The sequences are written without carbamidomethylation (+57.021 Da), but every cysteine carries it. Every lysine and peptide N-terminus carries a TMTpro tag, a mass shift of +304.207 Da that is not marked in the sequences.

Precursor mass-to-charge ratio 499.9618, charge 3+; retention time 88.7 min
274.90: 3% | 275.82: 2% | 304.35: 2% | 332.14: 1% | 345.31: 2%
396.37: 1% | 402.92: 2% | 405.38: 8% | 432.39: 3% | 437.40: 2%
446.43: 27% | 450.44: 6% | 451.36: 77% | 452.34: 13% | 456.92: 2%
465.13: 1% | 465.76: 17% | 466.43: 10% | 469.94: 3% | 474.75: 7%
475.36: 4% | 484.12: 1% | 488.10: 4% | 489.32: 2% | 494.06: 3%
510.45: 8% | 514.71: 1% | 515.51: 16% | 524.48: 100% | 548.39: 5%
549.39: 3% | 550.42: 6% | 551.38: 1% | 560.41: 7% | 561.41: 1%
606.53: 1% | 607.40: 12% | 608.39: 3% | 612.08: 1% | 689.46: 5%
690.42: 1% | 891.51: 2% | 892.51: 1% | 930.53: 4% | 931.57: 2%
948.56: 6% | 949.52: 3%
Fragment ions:
451.36,y1
550.42,y2
607.40,y3
405.38,y5^2
469.94,y6^2
560.41,b3
689.46,b4
891.51,b6
446.43,b6^2
948.56,b7
474.75,b7^2
524.48,b8^2
437.40,b6-H2O^2
930.53,b7-H2O
465.76,b7-H2O^2
515.51,b8-H2O^2
452.34,y1 M+1
551.38,y2 M+1
561.41,b3 M+1
608.39,y3 M+1
690.42,b4 M+1
892.51,b6 M+1
931.57,b7-H2O M+1
949.52,b7 M+1
Best hit: ALAEN(deam)SGVK
Estimated confidence: firm, 98%
Mods: deamidation on N5 | Chemical formula: C53[13C]14H114N12[15N]4O21 | Share of listed intensity explained: 83% | Backbone bonds with an ion: 5 of 8 | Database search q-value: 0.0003 | Order not fixed by the main ion series: A1-A3, N5-S6

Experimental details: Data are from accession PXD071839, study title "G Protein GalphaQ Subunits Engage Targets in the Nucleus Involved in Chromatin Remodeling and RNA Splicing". The origin of the sample is Homo sapiens. Sample details: strain: HEK293A; material: cells; extract: streptavidin pulldown of biotinylated proteins; multiplexed conditions: Galphaq(Q209L)-TurboID, Galphaq(wild type)-TurboID, TurboID-CaaX control. The digesting enzyme was trypsin. Run on Orbitrap Fusion, fragmented with CID. Fragment tolerance: 0.5 m/z.